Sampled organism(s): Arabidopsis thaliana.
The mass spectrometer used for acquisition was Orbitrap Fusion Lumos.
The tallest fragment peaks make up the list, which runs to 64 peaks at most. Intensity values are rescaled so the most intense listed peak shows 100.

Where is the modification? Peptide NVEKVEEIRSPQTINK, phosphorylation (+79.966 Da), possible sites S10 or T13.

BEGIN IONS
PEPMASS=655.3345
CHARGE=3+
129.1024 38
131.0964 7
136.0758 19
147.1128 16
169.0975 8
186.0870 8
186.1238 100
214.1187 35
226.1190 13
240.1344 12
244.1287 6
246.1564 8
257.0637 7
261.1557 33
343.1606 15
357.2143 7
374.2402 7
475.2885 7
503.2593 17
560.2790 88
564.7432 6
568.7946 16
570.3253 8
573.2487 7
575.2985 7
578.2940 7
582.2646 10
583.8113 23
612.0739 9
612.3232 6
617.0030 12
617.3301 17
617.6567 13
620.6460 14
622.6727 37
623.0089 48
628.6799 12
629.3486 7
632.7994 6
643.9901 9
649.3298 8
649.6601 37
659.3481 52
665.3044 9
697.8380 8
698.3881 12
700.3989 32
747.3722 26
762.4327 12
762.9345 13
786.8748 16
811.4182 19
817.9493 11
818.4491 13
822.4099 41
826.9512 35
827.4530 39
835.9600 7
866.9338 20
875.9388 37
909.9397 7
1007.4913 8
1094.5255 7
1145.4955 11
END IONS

NVEKVEEIRS(ph)PQTINK, with S10 as the site. Compatible with y4 at 475.2885, b10^2+ at 632.7994 and y6 at 700.3989: S10. Not compatible: T13.

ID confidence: 0.99
Peak annotations: 129.10 (y1-H2O) | 147.11 (y1) | 186.12 (a2) | 214.12 (b2) | 226.12 (PQ internal) | 244.13 (y2-NH3) | 261.16 (y2) | 343.16 (b3) | 357.21 (y3-NH3) | 374.24 (y3) | 475.29 (y4) | 560.28 (y9-NH3^2+) | 568.79 (y9^2+) | 570.33 (b5) | 583.81 (b10-H3PO4^2+) | 622.67 (parent-H3PO4^3+) | 623.01 (parent-H3PO4^3+ 13C) | 632.80 (b10^2+) | 649.33 (parent-H2O^3+) | 649.66 (parent-NH3^3+) | 697.84 (y11^2+) | 698.39 (y12-H3PO4^2+) | 700.40 (y6) | 747.37 (y12^2+) | 762.43 (y13-H3PO4^2+) | 762.93 (y13-H3PO4^2+ 13C) | 786.87 (b13-H2O^2+) | 811.42 (y13^2+) | 826.95 (y14-H3PO4^2+) | 827.45 (y14-H3PO4^2+ 13C) | 866.93 (y14-H2O^2+) | 875.94 (y14^2+)